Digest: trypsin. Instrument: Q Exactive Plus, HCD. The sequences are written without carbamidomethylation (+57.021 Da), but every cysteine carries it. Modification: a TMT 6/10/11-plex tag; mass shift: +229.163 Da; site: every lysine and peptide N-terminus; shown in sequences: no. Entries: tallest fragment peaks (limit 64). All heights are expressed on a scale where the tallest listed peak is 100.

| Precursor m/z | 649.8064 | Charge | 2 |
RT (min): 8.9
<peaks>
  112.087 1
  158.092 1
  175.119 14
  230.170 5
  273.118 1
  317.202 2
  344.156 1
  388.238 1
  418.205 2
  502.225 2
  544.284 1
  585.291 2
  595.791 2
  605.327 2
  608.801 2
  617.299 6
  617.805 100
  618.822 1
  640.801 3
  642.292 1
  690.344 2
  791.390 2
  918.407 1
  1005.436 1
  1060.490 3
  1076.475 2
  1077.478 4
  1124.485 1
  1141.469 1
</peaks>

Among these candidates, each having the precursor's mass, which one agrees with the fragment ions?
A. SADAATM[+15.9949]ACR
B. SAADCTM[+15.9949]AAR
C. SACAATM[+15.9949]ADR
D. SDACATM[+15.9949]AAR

C fits best.

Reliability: very strong, 99%
Peak annotations: 112.087 is imm(R-NH3), 158.092 is y1-NH3, 175.119 is y1, 230.170 is intact tag, 273.118 is y2-NH3, 317.202 is b1, 344.156 is y3-NH3, 388.238 is b2, 617.805 is precursor-CH4SO²⁺, 640.801 is precursor-H2O²⁺, 690.344 is b5, 791.390 is b6, 918.407 is y9-CH4SO, 1060.490 is b9-CH4SO, 1124.485 is b9